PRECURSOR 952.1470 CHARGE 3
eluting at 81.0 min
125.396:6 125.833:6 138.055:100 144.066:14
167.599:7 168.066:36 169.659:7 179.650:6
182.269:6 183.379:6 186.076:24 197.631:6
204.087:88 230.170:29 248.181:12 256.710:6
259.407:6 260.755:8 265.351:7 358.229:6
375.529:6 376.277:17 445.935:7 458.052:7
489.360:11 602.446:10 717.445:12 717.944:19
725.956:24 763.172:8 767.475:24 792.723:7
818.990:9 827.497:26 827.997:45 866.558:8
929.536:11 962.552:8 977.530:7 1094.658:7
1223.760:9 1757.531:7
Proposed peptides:
1. [+229.1629]-QNITYLLK[+229.1629] carrying about 1404 Da of N-glycan of unsettled composition [strong]
Measured neutral mass: 2853.419 Da
Ion assignments: {"376.28": "y1", "489.36": "y2", "602.45": "y3", "866.56": "y5", "358.23": "b1", "962.55": "b6", "138.06": "HexNAc fragment oxonium", "144.07": "HexNAc fragment oxonium", "168.07": "HexNAc-2H2O oxonium", "186.08": "HexNAc-H2O oxonium", "204.09": "HexNAc oxonium", "725.96": "Y0^2", "827.50": "Y1^2", "230.17": "tag ion", "828.00": "Y1^2 M+1"}

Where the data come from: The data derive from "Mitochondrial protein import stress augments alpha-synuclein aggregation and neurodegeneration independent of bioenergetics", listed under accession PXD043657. The sample was taken from Mus musculus. The sample: material: spinal cord, Triton X-100 insoluble fraction; extract: 0.5% Triton X-100 insoluble fraction. Digestion of the proteins employed trypsin. The mass spectrometer was Orbitrap Fusion Lumos.